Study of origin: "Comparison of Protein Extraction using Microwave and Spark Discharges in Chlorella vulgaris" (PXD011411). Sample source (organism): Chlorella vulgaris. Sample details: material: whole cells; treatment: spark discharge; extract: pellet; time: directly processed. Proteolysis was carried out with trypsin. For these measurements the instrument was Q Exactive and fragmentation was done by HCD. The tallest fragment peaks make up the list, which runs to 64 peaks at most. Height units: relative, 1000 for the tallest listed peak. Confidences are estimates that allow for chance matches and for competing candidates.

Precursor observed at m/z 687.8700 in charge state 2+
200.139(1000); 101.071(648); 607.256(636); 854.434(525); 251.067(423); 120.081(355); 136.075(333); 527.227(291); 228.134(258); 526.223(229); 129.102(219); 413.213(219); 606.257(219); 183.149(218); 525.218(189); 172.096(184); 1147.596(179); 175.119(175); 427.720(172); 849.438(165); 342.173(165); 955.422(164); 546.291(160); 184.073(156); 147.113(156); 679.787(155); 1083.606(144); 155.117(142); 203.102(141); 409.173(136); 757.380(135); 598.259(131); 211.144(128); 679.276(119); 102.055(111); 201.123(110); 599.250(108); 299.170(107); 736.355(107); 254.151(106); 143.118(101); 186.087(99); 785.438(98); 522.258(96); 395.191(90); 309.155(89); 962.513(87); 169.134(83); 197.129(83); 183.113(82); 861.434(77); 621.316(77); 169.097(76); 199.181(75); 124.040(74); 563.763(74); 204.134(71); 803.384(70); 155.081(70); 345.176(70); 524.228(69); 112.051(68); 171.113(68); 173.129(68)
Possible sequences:
- [Carbamidomethyl]-AVNALLDVIM[Oxidation]DK | 70%
What each peak is:
200.139  a2
101.071  a1
228.134  b2
129.102  y1-18
413.213  b4
1147.596  y10
849.438  y7
342.173  b3
147.113  y1
1083.606  y10-64
409.173  y3
299.170  internal NAL
736.355  y6
785.438  y7-64
522.258  y4
962.513  y8
621.316  y5
345.176  y3-64